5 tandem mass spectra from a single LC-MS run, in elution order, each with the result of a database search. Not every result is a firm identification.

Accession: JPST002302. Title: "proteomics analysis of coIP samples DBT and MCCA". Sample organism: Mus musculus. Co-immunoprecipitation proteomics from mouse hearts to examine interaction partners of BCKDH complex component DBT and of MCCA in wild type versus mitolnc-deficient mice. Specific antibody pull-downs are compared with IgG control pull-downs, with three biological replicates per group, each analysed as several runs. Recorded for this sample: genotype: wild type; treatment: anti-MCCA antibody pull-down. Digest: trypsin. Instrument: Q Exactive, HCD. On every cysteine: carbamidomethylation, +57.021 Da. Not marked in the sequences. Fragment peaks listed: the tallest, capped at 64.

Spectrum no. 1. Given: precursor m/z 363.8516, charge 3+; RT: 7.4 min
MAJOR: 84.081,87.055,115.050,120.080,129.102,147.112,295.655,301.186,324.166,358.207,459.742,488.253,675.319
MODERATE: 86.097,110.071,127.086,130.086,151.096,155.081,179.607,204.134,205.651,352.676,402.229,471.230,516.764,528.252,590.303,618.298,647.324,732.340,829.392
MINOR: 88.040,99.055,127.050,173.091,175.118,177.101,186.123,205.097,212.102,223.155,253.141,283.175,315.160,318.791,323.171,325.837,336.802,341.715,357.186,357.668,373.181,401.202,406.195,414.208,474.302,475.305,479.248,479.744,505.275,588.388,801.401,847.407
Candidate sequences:
1) GAERGGGSGVSR: 80%
Fragment assignments: y1 = 175.118, y5 = 505.275, y5++ = 253.141, y11++ = 516.764, b4 = 414.208, b5 = 471.230, b6 = 528.252, y5-NH3 = 488.253, b10-NH3++ = 406.195

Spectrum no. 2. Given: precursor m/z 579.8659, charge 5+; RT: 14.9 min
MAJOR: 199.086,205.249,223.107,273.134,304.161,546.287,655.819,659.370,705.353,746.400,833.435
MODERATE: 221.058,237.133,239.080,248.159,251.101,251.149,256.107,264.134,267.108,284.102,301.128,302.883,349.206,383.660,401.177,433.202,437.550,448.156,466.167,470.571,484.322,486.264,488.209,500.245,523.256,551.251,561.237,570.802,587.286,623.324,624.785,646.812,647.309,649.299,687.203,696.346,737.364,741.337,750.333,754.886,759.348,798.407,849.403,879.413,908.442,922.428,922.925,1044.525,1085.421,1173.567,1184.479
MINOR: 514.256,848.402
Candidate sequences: no peptide assigned

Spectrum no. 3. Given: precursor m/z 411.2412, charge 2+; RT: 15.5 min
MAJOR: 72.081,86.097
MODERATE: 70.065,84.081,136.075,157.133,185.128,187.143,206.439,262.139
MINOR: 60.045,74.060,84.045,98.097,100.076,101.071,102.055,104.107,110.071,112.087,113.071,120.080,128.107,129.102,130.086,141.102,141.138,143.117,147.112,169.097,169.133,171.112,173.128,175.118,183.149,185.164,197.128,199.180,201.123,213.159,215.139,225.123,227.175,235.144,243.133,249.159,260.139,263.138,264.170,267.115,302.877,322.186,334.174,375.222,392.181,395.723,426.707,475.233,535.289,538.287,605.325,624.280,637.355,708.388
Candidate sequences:
1) LAVYIDK: 90%
PTMs: none; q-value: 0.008
Fragment assignments: y1 = 147.112, y2 = 262.139, y3 = 375.222, y4 = 538.287, y5 = 637.355, y6 = 708.388, b2 = 185.128, y1-H2O = 129.102, y1-NH3 = 130.086, a2 = 157.133, AV-CO internal = 143.117, AV internal = 171.112, VY-CO internal = 235.144, VY internal = 263.138, AVY internal = 334.174, YID internal = 392.181, immonium V = 72.081, immonium K-NH3 = 84.081, immonium L/I = 86.097, immonium Y = 136.075

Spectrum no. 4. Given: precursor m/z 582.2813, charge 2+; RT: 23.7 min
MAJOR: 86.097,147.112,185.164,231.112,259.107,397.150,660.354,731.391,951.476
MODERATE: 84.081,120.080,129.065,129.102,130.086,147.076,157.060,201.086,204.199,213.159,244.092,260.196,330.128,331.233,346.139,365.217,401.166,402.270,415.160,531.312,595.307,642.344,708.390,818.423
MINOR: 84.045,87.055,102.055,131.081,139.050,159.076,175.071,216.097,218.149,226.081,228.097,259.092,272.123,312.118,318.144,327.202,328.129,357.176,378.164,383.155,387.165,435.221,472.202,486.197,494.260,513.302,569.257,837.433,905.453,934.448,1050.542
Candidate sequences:
1) [Gln->pyro-Glu]-QFSSAEEAALK: 99%
PTMs: cyclisation to pyroglutamate on the N-terminus; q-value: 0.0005
Fragment assignments: y1 = 147.112, y2 = 260.196, y3 = 331.233, y4 = 402.270, y5 = 531.312, y6 = 660.354, y7 = 731.391, y8 = 818.423, y9 = 905.453, b2 = 259.107, b3 = 346.139, y1-H2O = 129.102, y1-NH3 = 130.086, y5-H2O = 513.302, y6-H2O = 642.344, b3-H2O = 328.129, b4-H2O = 415.160, b5-H2O = 486.197, a1 = 84.045, a2 = 231.112, a3 = 318.144, SA-CO internal = 131.081, SS-CO internal = 147.076, SS-H2O internal = 157.060, SA internal = 159.076, SS internal = 175.071, AE internal = 201.086, EE internal = 259.092, EAA internal = 272.123, AEE-H2O internal = 312.118, AEE internal = 330.128, AEEA internal = 401.166, immonium K-NH3 = 84.081, immonium L/I = 86.097, immonium E = 102.055, immonium F = 120.080

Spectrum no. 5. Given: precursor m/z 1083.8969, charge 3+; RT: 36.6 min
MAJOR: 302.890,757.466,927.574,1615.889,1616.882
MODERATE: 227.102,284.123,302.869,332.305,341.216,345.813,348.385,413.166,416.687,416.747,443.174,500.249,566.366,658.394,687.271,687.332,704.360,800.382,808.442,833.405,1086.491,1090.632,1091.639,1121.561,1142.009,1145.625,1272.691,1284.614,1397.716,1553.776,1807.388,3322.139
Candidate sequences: no confident match
A peptide near this m/z would explain some peaks: KM[Oxidation]DVTIEPSEEPLFPADELYGIVGANLKR/3 at m/z 1083.22, with b6 = 704.360, y7 = 757.466, b7 = 833.405, y9 = 927.574, y10 = 1090.632, y15 = 1615.889